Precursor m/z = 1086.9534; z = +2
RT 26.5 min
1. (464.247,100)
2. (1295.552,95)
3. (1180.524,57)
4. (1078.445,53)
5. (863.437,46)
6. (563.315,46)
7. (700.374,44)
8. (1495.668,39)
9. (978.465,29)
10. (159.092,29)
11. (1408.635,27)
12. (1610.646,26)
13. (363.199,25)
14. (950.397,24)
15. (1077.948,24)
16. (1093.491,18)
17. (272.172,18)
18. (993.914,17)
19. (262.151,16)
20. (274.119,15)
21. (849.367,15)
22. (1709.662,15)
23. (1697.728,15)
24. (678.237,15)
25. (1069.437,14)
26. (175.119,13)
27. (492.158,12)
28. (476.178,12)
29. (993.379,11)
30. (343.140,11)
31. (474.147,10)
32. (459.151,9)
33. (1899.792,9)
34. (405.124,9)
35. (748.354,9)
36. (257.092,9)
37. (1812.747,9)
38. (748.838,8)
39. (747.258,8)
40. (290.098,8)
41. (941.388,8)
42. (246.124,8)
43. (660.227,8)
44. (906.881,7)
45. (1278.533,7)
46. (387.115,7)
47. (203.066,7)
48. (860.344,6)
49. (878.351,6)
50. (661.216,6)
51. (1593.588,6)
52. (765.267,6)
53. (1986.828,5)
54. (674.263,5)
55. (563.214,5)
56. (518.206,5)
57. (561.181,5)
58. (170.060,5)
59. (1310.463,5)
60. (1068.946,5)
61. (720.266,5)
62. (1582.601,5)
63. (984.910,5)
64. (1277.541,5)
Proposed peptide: WSSDSDSIDSDDYHVTTSR
How sure: very high, 99%
Could also be: none
Theoretical neutral mass: 2171.8879 Da; Error: +2.0 ppm; Organism: Photorhabdus laumondii
Assignments: 464.247 [y4] | 1295.552 [y11] | 1180.524 [y10] | 1078.445 [precursor-NH3^2] | 863.437 [y7] | 563.315 [y5] | 700.374 [y6] | 1495.668 [y13] | 978.465 [y8] | 159.092 [imm(W)] | 1408.635 [y12] | 363.199 [y3] | 950.397 [y17^2] | 1077.948 [precursor-H2O^2] | 1093.491 [y9] | 993.914 [y18^2] | 262.151 [y2] | 274.119 [b2] | 849.367 [y15^2] | 1709.662 [b15] | 1697.728 [y15] | 678.237 [b6] | 175.119 [y1] | 476.178 [b4] | 993.379 [b9] | 343.140 [b3-H2O] | 1899.792 [y17] | 405.124 [internal-SDSD] | 1812.747 [y16] | 747.258 [b7-H2O] | 290.098 [internal-SSD] | 941.388 [y17-H2O^2] | 246.124 [a2] | 660.227 [b6-H2O] | 906.881 [y16^2] | 1278.533 [y11-NH3] | 203.066 [internal-SD] | 860.344 [b8-H2O] | 878.351 [b8] | 765.267 [b7] | 1986.828 [y18] | 563.214 [b5] | 1310.463 [b12] | 984.910 [y18-H2O^2] | 1277.541 [y11-H2O]

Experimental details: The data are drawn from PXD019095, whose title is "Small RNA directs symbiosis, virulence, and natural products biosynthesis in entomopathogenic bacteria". The sample is from Photorhabdus laumondii. Digestion: trypsin. Instrument used: Q Exactive.